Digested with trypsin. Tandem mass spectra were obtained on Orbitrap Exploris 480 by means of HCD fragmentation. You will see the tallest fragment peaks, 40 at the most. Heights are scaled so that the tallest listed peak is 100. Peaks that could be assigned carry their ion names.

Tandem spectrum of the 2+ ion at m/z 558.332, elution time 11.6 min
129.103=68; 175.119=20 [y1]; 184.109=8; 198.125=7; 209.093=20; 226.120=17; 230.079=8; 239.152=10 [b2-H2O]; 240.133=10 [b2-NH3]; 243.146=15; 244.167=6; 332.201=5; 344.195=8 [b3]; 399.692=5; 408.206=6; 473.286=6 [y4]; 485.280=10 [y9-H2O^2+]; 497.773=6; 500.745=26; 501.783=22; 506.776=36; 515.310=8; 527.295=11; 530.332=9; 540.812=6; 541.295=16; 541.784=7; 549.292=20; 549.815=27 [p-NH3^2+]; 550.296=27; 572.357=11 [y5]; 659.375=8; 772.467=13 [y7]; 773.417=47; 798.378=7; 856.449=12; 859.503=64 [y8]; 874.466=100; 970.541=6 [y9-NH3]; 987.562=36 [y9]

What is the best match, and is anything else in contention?
KQSSIVQAVR, 0.99

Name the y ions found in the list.
y1, y4, y5, y7, y8 and y9.

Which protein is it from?
Phosphate acyltransferase (plsX, A0A1M6ELE4, Desulfofundulus thermosubterraneus), residues 76 to 85.

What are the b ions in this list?
b3.

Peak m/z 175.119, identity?
m/z 175.119 represents y1, namely the last residue (R), charge 1+.